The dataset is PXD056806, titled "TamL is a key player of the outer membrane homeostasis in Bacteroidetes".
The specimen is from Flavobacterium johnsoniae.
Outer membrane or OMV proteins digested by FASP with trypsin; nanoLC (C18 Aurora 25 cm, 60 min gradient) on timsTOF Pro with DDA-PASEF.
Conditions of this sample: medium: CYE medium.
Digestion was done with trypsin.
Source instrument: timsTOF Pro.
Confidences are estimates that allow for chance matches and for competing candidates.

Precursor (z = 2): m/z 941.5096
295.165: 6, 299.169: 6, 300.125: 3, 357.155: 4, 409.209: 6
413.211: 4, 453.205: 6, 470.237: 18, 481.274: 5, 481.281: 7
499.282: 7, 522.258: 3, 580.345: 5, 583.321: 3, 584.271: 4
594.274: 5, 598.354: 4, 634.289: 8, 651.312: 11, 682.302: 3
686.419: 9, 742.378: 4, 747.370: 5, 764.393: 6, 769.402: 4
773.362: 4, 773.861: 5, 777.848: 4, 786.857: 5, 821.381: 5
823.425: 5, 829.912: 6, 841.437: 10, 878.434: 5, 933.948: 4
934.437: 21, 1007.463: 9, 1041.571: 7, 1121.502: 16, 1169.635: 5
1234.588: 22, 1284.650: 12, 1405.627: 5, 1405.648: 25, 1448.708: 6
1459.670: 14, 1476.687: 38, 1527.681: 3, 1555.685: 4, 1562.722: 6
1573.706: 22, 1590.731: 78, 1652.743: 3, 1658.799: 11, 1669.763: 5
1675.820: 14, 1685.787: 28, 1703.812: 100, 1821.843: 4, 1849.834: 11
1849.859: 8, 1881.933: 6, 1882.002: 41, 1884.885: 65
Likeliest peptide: AAGVTVVN[+0.9840]GAPGSNPTVTIR
ID confidence: likely, 80%
Peak assignments:
* 686.419 = y(6)
* 1041.571 = y(10)
* 1169.635 = y(12)
* 1284.650 = y(13)
* 299.169 = b(4)
* 499.282 = b(6)
* 598.354 = b(7)
* 841.437 = b(10)
* 481.274 = b(6)-H2O
* 580.345 = b(7)-H2O
* 823.425 = b(10)-H2O
* 1882.002 = parent